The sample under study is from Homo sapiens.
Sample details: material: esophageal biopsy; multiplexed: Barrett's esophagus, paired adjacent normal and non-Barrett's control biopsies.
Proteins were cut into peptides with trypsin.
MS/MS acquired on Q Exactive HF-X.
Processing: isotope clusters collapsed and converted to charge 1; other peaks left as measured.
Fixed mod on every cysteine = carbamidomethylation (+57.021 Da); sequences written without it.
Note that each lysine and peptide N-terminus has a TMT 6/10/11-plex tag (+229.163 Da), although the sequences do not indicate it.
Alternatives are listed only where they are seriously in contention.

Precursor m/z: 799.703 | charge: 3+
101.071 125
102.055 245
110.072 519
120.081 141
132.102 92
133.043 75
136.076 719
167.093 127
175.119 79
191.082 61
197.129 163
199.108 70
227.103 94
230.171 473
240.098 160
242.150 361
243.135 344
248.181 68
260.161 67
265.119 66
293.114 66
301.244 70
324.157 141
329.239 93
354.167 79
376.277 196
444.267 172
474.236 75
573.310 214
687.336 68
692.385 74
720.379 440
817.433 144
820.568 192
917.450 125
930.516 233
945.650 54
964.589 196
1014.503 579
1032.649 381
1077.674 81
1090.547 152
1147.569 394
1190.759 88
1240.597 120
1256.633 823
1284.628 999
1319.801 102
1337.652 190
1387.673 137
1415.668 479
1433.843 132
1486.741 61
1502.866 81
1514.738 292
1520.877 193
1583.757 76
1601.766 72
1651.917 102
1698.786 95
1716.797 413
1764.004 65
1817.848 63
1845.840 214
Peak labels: 132.102 y1 +L, 260.161 y2 +Q, 329.239 b1 +V, 444.267 b2 +D, 573.310 b3 +E, 720.379 b4 +F, 817.433 b5 +P, 930.516 b6 +L, 1090.547 b7 +C, 1147.569 b8 +G, 1284.628 b9 +H, 1415.668 b10 +M, 1514.738 b11 +V, 1601.766 b12 +S, 1716.797 b13 +D, 1845.840 b14 +E, 242.150 y2-H2O, 243.135 y2-NH3, 1583.757 b12-H2O, 1698.786 b13-H2O, 301.244 a1, 692.385 a4, 1256.633 a9, 1387.673 a10, 1486.741 a11, 1817.848 a14, 265.119 int. EY-CO, 293.114 int. EY, 101.071 immonium Q, 102.055 immonium E, 110.072 immonium H, 120.081 immonium F, 133.043 immonium C(cam), 136.076 immonium Y, 230.171 intact tag
Suggested sequence: VDEFPLCGHMVSDEYEQL (0.99)
Calculated monoisotopic mass: 2396.0867 Da
Bond coverage: 16 of 17
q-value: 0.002
Species: Homo sapiens
Specificity: one end was not made by the enzyme
Order not shown by the fragments: Y15-E16